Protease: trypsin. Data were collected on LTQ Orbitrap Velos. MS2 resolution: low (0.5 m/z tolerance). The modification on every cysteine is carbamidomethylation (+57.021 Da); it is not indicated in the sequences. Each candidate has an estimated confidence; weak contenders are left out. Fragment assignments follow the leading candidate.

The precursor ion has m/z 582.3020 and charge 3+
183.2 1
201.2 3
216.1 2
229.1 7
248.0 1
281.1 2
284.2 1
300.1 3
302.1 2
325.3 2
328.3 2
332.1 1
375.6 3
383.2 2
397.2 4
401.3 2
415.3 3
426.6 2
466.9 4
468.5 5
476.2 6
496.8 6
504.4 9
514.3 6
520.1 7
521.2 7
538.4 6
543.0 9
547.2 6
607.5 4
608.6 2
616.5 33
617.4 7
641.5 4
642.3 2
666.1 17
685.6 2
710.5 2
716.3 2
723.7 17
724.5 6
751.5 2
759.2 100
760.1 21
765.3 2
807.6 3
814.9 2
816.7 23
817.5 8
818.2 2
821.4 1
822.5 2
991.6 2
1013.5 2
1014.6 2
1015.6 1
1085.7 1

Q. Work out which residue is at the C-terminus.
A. Lysine [K].

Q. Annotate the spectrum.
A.
504.4 y4
641.5 y5
543.0 y9++
616.5 y10++
666.1 y11++
723.7 y12++
759.2 y13++
816.7 y14++
229.1 b2
300.1 b3
415.3 b4
514.3 b5
607.5 y10-H2O++
807.6 y14-H2O++
397.2 b4-H2O
201.2 a2
642.3 y5 iso1

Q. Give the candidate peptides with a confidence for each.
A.
#1 LDADVFTENVHPLFK 0.99

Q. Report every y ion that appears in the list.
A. y4, y5, y9, y10, y11, y12, y13 and y14.